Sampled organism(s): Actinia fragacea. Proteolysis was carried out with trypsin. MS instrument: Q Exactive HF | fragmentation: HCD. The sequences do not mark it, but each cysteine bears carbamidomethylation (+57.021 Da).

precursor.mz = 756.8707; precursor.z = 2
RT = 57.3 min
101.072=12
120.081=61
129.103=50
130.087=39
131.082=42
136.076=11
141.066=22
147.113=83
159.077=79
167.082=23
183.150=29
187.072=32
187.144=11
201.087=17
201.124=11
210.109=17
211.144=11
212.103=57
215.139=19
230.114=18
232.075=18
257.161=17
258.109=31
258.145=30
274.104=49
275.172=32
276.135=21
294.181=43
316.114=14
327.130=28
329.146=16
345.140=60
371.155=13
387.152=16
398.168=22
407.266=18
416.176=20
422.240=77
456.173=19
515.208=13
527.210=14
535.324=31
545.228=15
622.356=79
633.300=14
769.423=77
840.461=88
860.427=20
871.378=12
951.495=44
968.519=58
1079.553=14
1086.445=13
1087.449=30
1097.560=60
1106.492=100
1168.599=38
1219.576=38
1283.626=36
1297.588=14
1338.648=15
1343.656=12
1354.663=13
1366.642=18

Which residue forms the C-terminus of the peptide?
K (lysine).

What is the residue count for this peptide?
It has 14 residues.

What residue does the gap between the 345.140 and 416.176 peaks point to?
Gap of 71.036 observed, consistent with residue mass 71.037 for alanine (A).

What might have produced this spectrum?
ASADAEQAFSLFQK, 99%

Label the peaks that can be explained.
immonium Q at 101.072, immonium F at 120.081, y1-H2O+ at 129.103, y1-NH3+ at 130.087, a2+ at 131.082, b2-H2O+ at 141.066, y1+ at 147.113, b2+ at 159.077, int. AD at 187.072, int. AE at 201.087, int. SL at 201.124, b3-H2O+ at 212.103, b3+ at 230.114, y2-H2O+ at 257.161, int. EQ at 258.109, y2-NH3+ at 258.145, int. SAD at 274.104, y2+ at 275.172, int. FQ at 276.135, int. DAE at 316.114, b4-H2O+ at 327.130, int. AEQ at 329.146, b4+ at 345.140, int. ADAE at 387.152, b5-H2O+ at 398.168, b5+ at 416.176, y3+ at 422.240, b6-H2O+ at 527.210, y4+ at 535.324, y5+ at 622.356, y6+ at 769.423, y7+ at 840.461, y8-NH3+ at 951.495, y8+ at 968.519, y9-H2O+ at 1079.553, y9+ at 1097.560, y10+ at 1168.599, y11+ at 1283.626, y12+ at 1354.663

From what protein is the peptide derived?
Cdc42-interacting protein 4 homolog (LOC116298273, A0A6P8IB18, Actinia tenebrosa), residues 142 to 155.

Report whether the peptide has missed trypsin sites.
Count: 0.